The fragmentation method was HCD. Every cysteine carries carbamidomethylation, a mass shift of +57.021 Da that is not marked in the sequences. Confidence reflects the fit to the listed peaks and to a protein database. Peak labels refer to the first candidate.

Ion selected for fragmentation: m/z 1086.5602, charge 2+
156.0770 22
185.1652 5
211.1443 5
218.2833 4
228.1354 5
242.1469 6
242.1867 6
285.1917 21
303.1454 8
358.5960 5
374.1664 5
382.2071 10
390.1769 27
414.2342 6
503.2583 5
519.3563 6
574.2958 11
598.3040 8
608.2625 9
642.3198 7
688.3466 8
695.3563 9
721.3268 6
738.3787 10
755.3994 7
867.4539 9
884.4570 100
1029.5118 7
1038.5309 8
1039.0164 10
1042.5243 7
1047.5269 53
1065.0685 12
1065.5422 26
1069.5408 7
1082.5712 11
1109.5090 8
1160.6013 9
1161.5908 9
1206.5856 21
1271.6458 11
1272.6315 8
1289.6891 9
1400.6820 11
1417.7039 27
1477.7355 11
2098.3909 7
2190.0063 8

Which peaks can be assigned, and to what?
ion	m/z
y1	156.08
y2	303.15
y3	390.18
y4	503.26
y5	574.30
y6	688.35
y9	1047.53
y10	1160.60
y12	1417.70
b2	285.19
b3	414.23
b5	642.32
b6	755.40
b7	884.46
y9-H2O	1029.51
y12-NH3	1400.68
b6-NH3	738.38
b10-NH3	1271.65
int NI	228.14
int PVNA	382.21

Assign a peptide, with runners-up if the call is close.
[+43.0058]-LKENNIEQIYPVNAISFH
ID confidence: confident, 99%
Also possible: none